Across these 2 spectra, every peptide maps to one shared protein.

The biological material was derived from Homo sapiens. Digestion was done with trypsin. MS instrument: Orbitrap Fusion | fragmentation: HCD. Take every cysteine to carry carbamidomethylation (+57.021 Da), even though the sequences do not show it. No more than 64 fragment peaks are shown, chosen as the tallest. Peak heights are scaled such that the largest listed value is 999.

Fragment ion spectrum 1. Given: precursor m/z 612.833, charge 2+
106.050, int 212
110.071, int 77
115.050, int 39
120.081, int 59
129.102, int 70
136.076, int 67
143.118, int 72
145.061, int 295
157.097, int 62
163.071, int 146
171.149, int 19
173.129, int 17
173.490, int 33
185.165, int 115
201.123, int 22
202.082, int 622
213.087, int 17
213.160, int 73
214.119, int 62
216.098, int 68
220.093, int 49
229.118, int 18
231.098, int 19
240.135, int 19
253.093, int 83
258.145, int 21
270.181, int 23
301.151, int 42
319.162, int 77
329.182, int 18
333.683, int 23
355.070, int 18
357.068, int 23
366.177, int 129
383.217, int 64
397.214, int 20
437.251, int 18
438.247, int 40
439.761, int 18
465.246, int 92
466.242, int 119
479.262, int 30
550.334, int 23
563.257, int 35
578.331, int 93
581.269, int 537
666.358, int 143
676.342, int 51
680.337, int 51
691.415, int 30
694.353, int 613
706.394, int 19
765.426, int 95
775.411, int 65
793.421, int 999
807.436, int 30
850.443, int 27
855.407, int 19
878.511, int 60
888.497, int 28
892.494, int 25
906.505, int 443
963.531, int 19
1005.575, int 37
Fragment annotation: 793.421 b7, 202.082 y3-H2O, 694.353 b6, 581.269 b5, 906.505 b8, 145.061 y2-H2O, 106.050 y1, 163.071 y2, 666.358 a6, 366.177 int(IHD), 466.242 b4, 185.165 int(IV-CO), 765.426 a7, 465.246 int(HDIV), 253.093 int(HD), 110.071 immonium H, 319.162 y4, 213.160 int(IV), 129.102 int(VG-CO), 216.098 b2, 775.411 b7-H2O, 157.097 int(VG), 214.119 int(VGG), 878.511 a8, 676.342 b6-H2O, 220.093 y3, 301.151 y4-H2O, 438.247 a4, 115.050 int(GG), 1005.575 b9, 563.257 b5-H2O, 479.262 int(IHDI), 888.497 b8-H2O, 270.181 int(LVG), 201.123 int(DI-CO), 397.214 b7(2+), 229.118 int(DI), 329.182 b3
ID: SQIHDIVLVGGS
P(correct): 99%

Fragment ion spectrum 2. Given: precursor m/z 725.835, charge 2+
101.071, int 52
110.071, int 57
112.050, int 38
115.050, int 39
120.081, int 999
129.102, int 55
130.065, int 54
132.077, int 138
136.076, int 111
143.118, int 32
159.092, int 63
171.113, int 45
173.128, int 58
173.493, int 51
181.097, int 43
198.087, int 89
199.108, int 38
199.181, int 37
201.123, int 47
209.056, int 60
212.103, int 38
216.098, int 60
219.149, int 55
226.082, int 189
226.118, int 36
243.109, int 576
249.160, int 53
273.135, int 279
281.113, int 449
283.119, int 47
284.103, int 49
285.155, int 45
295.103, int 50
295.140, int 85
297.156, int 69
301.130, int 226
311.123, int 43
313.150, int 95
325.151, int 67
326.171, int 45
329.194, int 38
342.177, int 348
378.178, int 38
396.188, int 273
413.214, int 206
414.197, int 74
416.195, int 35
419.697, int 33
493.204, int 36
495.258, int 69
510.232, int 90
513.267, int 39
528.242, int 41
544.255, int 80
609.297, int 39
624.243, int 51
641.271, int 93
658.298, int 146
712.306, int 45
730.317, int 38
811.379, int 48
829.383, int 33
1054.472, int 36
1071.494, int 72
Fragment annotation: 120.081 immonium F, 243.109 b2, 281.113 y2, 342.177 b3, 396.188 b4-NH3, 413.214 b4, 226.082 b2-NH3, 658.298 b6, 313.150 int(NPT), 641.271 b6-NH3, 198.087 int(TN-H2O), 295.140 int(NPT-H2O), 544.255 b5, 414.197 int(PTNT), 1071.494 b10, 325.151 b3-NH3, 216.098 int(TN), 173.128 int(TV-CO), 101.071 immonium Q, 201.123 int(TV), 171.113 int(VA), 181.097 int(PT-H2O), 513.267 int(PTNTV), 212.103 int(NP), 199.108 int(PT), 1054.472 b10-NH3, 416.195 int(VAMN), 143.118 int(VA-CO)
ID: NQVAMNPTNTVFD
P(correct): 99%

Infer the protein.
Heat shock cognate 71 kDa protein (HSPA8, P11142).

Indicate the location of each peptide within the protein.
NQVAMNPTNTVFD (57-69), SQIHDIVLVGGS (329-340).

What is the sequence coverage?
They account for 25 of the protein's 646 residues (4%).